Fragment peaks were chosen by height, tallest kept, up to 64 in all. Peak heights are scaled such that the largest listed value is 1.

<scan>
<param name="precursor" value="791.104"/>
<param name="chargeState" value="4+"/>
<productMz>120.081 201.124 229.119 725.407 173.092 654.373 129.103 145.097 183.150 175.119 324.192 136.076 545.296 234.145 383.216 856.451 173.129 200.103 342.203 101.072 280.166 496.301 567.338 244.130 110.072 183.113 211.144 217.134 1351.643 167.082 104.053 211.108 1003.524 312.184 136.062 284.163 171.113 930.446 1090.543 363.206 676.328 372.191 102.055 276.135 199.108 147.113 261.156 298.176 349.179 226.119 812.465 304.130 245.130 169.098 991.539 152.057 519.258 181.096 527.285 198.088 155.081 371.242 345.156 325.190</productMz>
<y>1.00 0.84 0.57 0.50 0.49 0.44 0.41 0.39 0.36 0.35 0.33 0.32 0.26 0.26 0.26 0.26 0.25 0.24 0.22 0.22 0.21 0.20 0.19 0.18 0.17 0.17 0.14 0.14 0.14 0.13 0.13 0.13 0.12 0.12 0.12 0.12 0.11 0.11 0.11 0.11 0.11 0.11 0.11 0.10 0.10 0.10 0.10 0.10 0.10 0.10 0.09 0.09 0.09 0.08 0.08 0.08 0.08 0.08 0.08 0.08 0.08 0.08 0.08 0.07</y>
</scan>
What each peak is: nothing assigned
Top hit: unassigned
Measured neutral mass: 3160.387 Da

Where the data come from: Sample source (organism): Neurospora crassa. Conditions of this sample: strain: FGSC 2489; genotype: wild type; medium: Vogel's salts, pre-grown on 2% sucrose; treatment: D-glucose; dose: 2 mM; time: 2 minute; extract: IMAC phosphopeptide enrichment. Data acquired on Q Exactive.